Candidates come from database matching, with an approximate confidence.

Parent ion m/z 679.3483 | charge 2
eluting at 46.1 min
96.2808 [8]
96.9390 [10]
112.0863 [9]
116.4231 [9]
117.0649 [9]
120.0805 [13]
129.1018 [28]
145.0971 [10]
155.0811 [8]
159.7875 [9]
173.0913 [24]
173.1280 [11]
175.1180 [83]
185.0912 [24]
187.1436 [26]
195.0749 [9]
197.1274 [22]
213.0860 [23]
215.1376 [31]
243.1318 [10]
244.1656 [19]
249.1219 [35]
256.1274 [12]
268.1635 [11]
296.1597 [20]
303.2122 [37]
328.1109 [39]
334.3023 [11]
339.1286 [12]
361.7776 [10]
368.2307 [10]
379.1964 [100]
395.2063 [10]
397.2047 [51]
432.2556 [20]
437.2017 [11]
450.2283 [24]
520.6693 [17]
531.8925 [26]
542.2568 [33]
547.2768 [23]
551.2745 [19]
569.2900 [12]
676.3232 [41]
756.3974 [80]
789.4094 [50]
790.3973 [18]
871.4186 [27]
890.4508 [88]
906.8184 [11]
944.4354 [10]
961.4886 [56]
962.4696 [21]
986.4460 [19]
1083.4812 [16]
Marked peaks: 175.12 (y1); 303.21 (y2); 432.26 (y3); 547.28 (y4); 676.32 (y5); 789.41 (y6); 395.21 (y6²⁺); 890.45 (y7); 961.49 (y8); 296.16 (b3); 397.20 (b4); 569.29 (b6); 379.20 (b4-H2O); 450.23 (b5-H2O); 551.27 (b6-H2O); 155.08 (a2); 268.16 (a3); 145.10 (int(TA-CO)); 173.09 (int(TA)); 187.14 (int(LT-CO)); 197.13 (int(LT-H2O)); 215.14 (int(LT)); 243.13 (int(LE)); 112.09 (imm(R-NH3))
Candidate sequences:
  [Gln->pyro-Glu]-QALTATLEDEKR: very high, 99%
Chemical formula: C57H96N16O22; Calculated mass: 1356.6885 Da; Share of listed intensity explained: 57%; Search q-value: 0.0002; From protein: Chromosome partition protein Smc (smc, A0A0K2G869); Protein's organism: Nitrospira moscoviensis; Precursor neutral mass: 1356.682 Da; Order not fixed by the main ion series: Q1-L3

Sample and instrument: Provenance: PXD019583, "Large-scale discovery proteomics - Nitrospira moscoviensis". Material from Nitrospira moscoviensis was analysed. Sample conditions: run type: fraction series; strain: M-1; genome: NZ_CP011801.1; material: cells; medium: NOB mineral salts medium with nitrite; setting: membrane bioreactor, steady state; extract: soluble protein fraction, high pH reversed-phase fractionated; fraction: high pH fraction 2. Enzymatic digestion was performed using trypsin. The data come from Q Exactive.